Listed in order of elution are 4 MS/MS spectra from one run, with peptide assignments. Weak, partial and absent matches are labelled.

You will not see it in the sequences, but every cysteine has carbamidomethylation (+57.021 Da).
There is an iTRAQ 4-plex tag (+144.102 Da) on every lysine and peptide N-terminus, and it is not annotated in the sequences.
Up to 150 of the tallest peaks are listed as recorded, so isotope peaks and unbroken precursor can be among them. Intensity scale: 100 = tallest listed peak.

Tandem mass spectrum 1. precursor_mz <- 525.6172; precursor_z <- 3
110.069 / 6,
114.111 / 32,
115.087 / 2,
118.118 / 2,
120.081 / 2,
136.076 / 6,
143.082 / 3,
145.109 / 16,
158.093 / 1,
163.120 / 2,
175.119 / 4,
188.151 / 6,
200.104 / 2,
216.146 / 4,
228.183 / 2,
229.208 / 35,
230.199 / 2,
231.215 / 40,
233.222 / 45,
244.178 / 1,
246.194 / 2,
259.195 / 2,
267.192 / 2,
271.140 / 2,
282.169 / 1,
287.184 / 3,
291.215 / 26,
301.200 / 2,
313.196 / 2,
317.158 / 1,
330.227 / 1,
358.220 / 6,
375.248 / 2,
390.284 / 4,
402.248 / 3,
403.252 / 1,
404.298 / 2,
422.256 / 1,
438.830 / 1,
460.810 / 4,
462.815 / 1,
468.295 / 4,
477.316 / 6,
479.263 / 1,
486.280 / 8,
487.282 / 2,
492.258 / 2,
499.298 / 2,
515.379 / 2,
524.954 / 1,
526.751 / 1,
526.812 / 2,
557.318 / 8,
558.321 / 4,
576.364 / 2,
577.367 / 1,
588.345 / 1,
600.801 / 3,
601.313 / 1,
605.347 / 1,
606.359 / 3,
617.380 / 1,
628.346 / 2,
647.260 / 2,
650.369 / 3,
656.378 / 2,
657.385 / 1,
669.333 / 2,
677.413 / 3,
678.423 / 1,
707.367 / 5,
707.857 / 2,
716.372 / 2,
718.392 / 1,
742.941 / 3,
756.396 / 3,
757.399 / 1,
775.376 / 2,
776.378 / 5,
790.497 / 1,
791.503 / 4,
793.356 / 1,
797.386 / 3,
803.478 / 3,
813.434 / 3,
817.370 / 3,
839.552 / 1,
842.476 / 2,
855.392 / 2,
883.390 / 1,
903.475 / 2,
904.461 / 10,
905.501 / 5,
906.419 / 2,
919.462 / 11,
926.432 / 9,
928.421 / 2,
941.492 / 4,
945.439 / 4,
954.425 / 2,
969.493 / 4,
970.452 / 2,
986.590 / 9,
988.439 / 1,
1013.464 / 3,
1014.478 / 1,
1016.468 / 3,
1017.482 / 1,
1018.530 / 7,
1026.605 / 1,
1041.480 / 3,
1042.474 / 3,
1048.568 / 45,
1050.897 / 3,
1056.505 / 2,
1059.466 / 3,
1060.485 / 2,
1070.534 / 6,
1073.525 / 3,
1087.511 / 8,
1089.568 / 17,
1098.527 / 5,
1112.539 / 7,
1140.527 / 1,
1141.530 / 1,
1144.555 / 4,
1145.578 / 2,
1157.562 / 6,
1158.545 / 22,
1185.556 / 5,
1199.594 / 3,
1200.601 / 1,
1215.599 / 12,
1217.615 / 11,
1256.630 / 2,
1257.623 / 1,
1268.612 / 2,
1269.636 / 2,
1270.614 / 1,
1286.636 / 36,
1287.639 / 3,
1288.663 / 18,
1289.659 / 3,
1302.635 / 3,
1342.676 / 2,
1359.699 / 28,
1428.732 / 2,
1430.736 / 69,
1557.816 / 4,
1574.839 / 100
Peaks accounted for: nothing assigned
Assignment: not identified
Measured neutral mass: 1573.830 Da

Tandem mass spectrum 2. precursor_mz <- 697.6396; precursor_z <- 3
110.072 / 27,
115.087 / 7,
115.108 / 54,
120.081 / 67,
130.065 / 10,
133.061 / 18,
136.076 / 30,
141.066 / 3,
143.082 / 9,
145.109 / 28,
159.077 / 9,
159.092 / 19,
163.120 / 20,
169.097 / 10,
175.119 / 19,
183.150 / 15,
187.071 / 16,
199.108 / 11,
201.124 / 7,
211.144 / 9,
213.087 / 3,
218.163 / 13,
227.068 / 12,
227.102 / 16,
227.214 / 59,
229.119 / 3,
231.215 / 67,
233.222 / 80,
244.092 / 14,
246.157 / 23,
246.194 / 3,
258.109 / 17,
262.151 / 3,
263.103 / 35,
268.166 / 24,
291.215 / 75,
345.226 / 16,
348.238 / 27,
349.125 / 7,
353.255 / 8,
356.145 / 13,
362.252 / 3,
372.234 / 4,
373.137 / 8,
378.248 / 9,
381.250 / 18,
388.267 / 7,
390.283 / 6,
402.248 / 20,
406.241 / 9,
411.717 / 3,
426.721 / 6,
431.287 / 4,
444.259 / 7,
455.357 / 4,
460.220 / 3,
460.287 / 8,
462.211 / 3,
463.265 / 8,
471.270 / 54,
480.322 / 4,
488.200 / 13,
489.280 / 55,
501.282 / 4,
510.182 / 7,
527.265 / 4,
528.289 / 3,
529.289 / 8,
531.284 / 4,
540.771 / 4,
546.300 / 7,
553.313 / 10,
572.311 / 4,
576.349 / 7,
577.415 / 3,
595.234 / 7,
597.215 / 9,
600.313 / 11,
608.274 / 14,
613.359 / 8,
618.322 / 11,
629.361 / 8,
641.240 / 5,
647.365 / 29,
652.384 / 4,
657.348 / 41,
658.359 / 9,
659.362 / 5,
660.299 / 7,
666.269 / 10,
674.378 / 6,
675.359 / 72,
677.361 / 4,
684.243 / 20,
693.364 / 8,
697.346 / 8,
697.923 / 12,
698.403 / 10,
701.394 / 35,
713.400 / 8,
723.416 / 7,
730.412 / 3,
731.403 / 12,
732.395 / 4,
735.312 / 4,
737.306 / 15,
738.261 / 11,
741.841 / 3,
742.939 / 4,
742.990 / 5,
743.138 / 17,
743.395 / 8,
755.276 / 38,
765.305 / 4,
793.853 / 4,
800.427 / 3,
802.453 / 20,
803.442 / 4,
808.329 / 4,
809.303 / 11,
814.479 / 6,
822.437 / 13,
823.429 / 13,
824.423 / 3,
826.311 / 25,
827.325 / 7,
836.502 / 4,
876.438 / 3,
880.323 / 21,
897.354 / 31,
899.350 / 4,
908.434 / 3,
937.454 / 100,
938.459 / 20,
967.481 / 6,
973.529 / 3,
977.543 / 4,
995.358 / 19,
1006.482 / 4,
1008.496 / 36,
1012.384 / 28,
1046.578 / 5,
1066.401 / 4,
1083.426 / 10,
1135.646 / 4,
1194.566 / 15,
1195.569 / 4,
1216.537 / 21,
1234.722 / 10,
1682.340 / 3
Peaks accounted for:
* 115.09 = int. AA-28
* 115.11 = tag reporter
* 120.08 = immonium F
* 133.06 = y1
* 141.07 = int. AS-18
* 143.08 = int. AA
* 145.11 = cleaved tag
* 159.08 = int. AS
* 159.09 = immonium W
* 187.07 = int. DA
* 218.16 = a1
* 244.09 = y2-18
* 246.16 = b1
* 258.11 = int. DAA
* 263.10 = int. FD
* 345.23 = b2
* 373.14 = int. DAAD
* 402.25 = b3
* 471.27 = b4-18
* 489.28 = b4
* 510.18 = y4
* 597.22 = y5
* 647.37 = a5
* 657.35 = b5-18
* 675.36 = b5
* 684.24 = y6
* 738.26 = y7-17
* 755.28 = y7
* 822.44 = b6
* 826.31 = y8
* 880.32 = y9-17
* 897.35 = y9
* 937.45 = b7
* 938.46 = b7 isotope
* 995.36 = y10-17
* 1008.50 = b8
* 1012.38 = y10
* 1066.40 = y11-17
* 1083.43 = y11
* 1194.57 = b10
* 1195.57 = b10 isotope
Assignment: TVGSWFDAADAAASSPEEN plus a sodium ion in place of a proton (+21.982 Da), site not determined (90%)
Measured neutral mass: 2089.897 Da

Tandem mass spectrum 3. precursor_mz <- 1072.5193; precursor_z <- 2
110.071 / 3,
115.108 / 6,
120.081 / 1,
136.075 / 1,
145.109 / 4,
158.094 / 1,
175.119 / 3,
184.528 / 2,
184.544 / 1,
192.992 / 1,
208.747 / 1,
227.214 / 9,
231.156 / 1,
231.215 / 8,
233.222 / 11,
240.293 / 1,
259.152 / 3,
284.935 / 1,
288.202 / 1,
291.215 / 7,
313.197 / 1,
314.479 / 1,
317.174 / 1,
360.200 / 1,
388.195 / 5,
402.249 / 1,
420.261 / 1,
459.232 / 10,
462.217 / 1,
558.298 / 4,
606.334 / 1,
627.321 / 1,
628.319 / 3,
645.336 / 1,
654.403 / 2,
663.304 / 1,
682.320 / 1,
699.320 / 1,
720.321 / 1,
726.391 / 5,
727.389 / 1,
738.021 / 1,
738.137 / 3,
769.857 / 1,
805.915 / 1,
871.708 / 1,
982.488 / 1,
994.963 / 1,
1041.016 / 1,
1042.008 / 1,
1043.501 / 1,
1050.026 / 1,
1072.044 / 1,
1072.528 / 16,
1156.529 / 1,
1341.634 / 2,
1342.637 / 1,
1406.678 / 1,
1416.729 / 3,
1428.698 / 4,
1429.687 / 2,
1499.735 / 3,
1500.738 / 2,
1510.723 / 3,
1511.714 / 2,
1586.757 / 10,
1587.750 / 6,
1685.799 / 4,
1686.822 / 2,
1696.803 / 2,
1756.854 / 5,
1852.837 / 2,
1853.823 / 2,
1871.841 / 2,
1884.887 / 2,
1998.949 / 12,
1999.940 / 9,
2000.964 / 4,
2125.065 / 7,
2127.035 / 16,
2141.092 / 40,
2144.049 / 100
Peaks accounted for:
* 115.11 = tag reporter
* 145.11 = cleaved tag
* 231.16 = a1
* 259.15 = b1
* 291.22 = y1
* 360.20 = a2
* 388.20 = b2
* 459.23 = b3
* 558.30 = b4
* 627.32 = b5-18
* 628.32 = y3
* 645.34 = b5
* 1072.53 = precursor^2
* 1341.63 = y8
* 1342.64 = y8 isotope
* 1428.70 = y9
* 1499.74 = y10
* 1500.74 = y10 isotope
* 1586.76 = y11
* 1587.75 = y11 isotope
* 1685.80 = y12
* 1756.85 = y13
* 2144.05 = precursor
Assignment: NEAVSASWWQNVWEK plus a sodium ion in place of a proton (+21.982 Da), site not determined (90%)
Measured neutral mass: 2143.024 Da

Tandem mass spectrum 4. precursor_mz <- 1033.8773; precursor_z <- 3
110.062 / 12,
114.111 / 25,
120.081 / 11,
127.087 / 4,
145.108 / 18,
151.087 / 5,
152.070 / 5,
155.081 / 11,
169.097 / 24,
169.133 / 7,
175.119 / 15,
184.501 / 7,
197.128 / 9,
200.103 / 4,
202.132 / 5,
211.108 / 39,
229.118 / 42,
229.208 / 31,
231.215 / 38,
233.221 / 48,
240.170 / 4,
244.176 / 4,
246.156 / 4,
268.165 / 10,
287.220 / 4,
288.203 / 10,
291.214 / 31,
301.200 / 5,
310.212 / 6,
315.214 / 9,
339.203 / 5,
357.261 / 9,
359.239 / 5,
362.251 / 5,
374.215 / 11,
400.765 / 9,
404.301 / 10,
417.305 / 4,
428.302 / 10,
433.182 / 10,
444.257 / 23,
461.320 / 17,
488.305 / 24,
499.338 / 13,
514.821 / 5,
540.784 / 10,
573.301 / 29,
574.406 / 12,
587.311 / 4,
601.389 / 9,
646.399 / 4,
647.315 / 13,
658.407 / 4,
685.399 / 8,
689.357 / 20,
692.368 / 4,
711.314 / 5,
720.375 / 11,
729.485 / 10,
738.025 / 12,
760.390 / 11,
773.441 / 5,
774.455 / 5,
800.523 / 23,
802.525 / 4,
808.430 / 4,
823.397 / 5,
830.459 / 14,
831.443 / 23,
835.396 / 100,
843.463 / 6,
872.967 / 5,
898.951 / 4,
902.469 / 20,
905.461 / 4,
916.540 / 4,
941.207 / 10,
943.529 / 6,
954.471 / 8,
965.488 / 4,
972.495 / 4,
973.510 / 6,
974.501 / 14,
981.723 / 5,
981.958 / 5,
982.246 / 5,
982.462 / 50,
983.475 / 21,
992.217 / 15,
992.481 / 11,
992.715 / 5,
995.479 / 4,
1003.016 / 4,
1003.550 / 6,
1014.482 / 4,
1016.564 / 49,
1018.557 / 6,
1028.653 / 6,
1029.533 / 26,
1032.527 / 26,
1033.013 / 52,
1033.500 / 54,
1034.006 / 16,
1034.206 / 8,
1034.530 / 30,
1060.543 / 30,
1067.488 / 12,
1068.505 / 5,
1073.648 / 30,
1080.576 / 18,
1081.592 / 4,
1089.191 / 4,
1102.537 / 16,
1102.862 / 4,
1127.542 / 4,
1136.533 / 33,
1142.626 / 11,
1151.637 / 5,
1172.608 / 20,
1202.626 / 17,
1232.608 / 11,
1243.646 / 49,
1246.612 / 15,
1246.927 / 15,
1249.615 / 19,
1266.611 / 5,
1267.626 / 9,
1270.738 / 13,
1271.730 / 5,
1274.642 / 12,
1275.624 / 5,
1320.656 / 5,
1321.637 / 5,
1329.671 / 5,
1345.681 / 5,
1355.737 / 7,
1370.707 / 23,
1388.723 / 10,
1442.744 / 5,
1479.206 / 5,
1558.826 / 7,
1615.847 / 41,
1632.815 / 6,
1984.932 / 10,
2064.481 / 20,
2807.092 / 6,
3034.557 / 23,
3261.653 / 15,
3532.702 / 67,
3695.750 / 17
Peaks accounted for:
* 114.11 = tag reporter
* 145.11 = cleaved tag
* 175.12 = y1
* 244.18 = b1
* 246.16 = y2
* 357.26 = b2
* 359.24 = y3
* 488.31 = b3
* 601.39 = b4
* 658.41 = b5
* 689.36 = y7
* 760.39 = y8
* 773.44 = b6
* 830.46 = b7
* 831.44 = y9
* 902.47 = y10
* 943.53 = b8
* 973.51 = y11
* 1060.54 = y12
* 1172.61 = b10
* 1243.65 = b11
* 1274.64 = y14
* 1345.68 = y15
* 1370.71 = y29^2
Assignment: VLMIGDGINDAPVLAQADVSAAAAGGTDIAR isolated at M+3 (98%)
Formula: C129[13C]3H222N37[15N]O45S | Calculated monoisotopic mass: 3095.6043 Da | Measured neutral mass: 3098.610 Da (M+3 peak)

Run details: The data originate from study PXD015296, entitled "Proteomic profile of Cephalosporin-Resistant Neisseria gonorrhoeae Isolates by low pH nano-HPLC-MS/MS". The sample was prepared from Neisseria gonorrhoeae. Sample conditions: material: cells; medium: GC agar; time: 20 h growth; extract: whole-cell lysate, tryptic peptides; itraq channels: reference strain ATCC 49226 (114) and three cephalosporin-resistant clinical isolates (115, 116, 117). Enzyme: trypsin. The mass spectrometer used for acquisition was Q Exactive.